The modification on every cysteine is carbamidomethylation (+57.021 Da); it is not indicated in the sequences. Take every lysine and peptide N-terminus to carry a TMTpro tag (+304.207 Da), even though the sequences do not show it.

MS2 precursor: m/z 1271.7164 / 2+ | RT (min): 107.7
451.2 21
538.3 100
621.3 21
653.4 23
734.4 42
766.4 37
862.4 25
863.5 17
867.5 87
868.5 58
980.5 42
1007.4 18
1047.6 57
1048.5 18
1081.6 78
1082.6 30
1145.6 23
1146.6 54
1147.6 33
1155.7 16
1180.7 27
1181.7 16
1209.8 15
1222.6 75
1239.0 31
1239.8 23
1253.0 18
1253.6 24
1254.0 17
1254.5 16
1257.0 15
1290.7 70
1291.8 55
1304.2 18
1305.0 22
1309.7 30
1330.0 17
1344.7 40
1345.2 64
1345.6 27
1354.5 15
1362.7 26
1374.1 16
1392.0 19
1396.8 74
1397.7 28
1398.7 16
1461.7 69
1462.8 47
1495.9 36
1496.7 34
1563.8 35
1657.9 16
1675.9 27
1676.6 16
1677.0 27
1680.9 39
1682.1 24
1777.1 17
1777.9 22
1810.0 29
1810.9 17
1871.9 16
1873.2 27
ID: TSQIQGQVSEVTLTLDSK, 99%
Elemental formula: C97[13C]14H190N24[15N]4O38
Calculated monoisotopic mass: 2541.4147 Da
Share of listed intensity explained: 62%
Measured neutral mass: 2541.418 Da
Order not fixed by the main ion series: T1-Q3, G6-Q7
Peaks accounted for:
- y(1), 451.2
- y(2), 538.3
- y(3), 653.4
- y(4), 766.4
- y(5), 867.5
- y(6), 980.5
- y(7), 1081.6
- y(8), 1180.7
- y(9), 1309.7
- y(10), 1396.8
- y(11), 1495.9
- y(13), 1680.9
- b(3), 621.3
- b(4), 734.4
- b(5), 862.4
- b(7), 1047.6
- b(8), 1146.6
- b(10), 1362.7
- b(11), 1461.7
- b(13), 1675.9
- b(14), 1777.1
- b(10)-H2O, 1344.7
- b(13)-H2O, 1657.9
- b(15)-H2O, 1871.9
- b(5) isotope, 863.5
- y(5) isotope, 868.5
- b(7) isotope, 1048.5
- y(7) isotope, 1082.6
- b(8) isotope, 1147.6
- y(8) isotope, 1181.7
- y(10) isotope, 1397.7
- b(11) isotope, 1462.8
- y(11) isotope, 1496.7
- b(14) isotope, 1777.9

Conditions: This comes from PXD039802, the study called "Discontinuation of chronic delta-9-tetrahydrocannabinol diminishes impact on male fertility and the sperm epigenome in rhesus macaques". Sample origin: Macaca mulatta. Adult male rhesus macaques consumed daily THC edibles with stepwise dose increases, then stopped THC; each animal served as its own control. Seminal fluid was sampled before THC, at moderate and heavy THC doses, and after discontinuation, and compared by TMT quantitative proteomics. Recorded for this sample: run type: fraction series; material: seminal fluid; mixed conditions: pre-THC, moderate THC, heavy THC and post-discontinuation samples plus pooled reference. The peptides result from digestion with trypsin. Instrument of acquisition: Orbitrap Fusion. The fragment scans are low resolution (about ±0.5 m/z).